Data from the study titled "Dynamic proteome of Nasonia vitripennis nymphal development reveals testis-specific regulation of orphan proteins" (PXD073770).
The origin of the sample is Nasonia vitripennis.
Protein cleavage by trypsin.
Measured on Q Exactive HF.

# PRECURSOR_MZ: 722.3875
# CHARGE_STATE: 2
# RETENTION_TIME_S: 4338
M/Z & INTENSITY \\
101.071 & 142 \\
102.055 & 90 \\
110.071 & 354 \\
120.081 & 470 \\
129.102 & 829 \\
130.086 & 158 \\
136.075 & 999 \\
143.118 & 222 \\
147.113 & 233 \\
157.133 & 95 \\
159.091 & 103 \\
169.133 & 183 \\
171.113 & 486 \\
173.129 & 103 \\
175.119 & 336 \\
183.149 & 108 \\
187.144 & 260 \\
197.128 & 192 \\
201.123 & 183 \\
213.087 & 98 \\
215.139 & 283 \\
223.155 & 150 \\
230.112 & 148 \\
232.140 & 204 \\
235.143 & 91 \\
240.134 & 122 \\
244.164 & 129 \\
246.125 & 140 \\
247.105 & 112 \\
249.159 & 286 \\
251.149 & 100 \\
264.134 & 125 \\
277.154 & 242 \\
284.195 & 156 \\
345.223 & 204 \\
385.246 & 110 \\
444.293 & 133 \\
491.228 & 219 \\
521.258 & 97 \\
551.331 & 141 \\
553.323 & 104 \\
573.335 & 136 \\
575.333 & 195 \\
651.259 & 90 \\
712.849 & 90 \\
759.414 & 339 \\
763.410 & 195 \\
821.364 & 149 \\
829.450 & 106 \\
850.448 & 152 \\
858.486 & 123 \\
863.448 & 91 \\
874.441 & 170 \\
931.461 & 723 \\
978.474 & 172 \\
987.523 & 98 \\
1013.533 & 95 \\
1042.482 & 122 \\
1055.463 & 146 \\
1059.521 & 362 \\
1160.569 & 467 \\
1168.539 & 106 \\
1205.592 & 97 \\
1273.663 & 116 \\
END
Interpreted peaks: 175.12 (y(1) +R), 232.14 (y(2) +G), 345.22 (y(3) +L), 444.29 (y(4) +V), 573.34 (y(5) +E), 759.41 (y(6) +W), 874.44 (y(7) +D), 931.46 (y(8) +G), 1059.52 (y(9) +Q), 1160.57 (y(10) +T), 1273.66 (y(11) +L), 171.11 (b(2) +VA), 284.20 (b(3) +L), 385.25 (b(4) +T), 521.26 (y(9)-H2O^2+), 143.12 (a(2)), 101.07 (Q immonium), 102.06 (E immonium), 159.09 (W immonium)
Interpretation: VALTQGDWEVLGR (prob. 0.90)
Modified residues: none
Mass error: +6.0 ppm
Bonds covered: 11 of 12
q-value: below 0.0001
Precursor neutral mass: 1442.760 Da